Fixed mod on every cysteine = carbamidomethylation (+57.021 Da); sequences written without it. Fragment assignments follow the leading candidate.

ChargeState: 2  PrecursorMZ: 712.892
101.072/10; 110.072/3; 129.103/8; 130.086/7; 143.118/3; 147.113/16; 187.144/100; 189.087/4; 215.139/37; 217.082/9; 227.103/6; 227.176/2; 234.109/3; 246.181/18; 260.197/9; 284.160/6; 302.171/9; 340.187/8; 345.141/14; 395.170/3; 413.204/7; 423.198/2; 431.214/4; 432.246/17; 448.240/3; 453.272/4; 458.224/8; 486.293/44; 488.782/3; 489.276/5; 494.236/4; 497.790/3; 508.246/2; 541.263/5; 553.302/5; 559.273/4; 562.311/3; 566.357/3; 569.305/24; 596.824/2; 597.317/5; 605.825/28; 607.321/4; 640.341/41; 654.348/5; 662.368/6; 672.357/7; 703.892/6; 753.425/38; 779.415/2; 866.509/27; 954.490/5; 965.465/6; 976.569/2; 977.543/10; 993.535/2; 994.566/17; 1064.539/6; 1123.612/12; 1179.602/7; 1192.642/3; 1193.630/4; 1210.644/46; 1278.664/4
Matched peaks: 101.07 (Q immonium), 110.07 (H immonium), 129.10 (y1-18), 130.09 (y1-17), 147.11 (y1), 187.14 (a2), 189.09 (internal SE-28), 215.14 (b2), 217.08 (internal SE), 227.18 (internal LI), 246.18 (y2), 284.16 (b3-18), 302.17 (b3), 345.14 (internal SEQ), 395.17 (internal AHGE), 413.20 (b4-18), 423.20 (internal HGEV), 431.21 (b4), 432.25 (y4), 458.22 (internal LSEQ), 488.78 (y9-18^2+), 489.28 (y9-17^2+), 497.79 (y9^2+), 541.26 (b5-18), 553.30 (y10-18^2+), 559.27 (b5), 562.31 (y10^2+), 569.31 (y5), 596.82 (y11-18^2+), 597.32 (y11-17^2+), 605.83 (y11^2+), 640.34 (y6), 654.35 (b6-18), 662.37 (y12^2+), 672.36 (b6), 703.89 (parent-18^2+), 753.43 (y7), 866.51 (y8), 977.54 (y9-17), 993.54 (b9), 994.57 (y9), 1123.61 (y10), 1179.60 (b11), 1192.64 (y11-18), 1193.63 (y11-18 13C), 1210.64 (y11), 1278.66 (b12)
ID: TLSEQLIAHGEVK
Estimated probability: 0.99
PTMs: none; Chemical formula: C62H105N17O21; Calculated monoisotopic mass: 1423.7671 Da; Matched intensity: 84%; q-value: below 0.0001; Protein match: peptidase Do (GPY51_09035, A0A6L9JHY0); Species: Photorhabdus laumondii; Observed mass: 1423.769 Da

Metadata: Material from Photorhabdus laumondii was analysed. The proteins had been digested by trypsin. Acquisition was done on Q Exactive.